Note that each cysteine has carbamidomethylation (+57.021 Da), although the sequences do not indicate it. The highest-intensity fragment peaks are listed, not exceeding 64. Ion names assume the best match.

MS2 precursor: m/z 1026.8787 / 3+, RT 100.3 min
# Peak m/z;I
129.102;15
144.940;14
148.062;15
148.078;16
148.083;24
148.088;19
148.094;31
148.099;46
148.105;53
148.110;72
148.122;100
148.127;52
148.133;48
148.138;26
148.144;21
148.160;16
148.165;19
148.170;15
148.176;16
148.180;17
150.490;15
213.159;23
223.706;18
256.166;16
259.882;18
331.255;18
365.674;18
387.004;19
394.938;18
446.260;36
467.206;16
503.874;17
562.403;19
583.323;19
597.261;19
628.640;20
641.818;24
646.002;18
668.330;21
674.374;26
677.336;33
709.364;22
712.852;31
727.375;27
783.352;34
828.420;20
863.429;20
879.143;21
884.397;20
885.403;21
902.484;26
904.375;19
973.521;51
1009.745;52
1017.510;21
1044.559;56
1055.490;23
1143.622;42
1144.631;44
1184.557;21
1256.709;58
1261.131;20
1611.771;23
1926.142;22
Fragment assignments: 129.102: y1-H2O, 446.260: y4, 597.261: b8-NH3, 674.374: y6, 709.364: b9-H2O, 727.375: b9, 828.420: b10, 902.484: y8, 973.521: y9, 1044.559: y10, 1143.622: y11, 1144.631: y11 iso1, 1256.709: y12
Ranking: {"GSVGAGNAITPEEVAAADLVIVAADIEVDLAK": "probable"}
Modified residues: none
Monoisotopic mass: 3077.6132 Da
Precursor mass error: +0.3 ppm
Share of listed intensity explained: 25%
Backbone bonds with an ion: 9 of 31
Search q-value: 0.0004
Source protein: PTS system fructose-specific EIIB'BC component (fruA, P20966)
Precursor neutral mass: 3077.614 Da

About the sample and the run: Sampled organism(s): Escherichia coli. Peptides were generated by digestion with trypsin. Recorded on Orbitrap Fusion Lumos.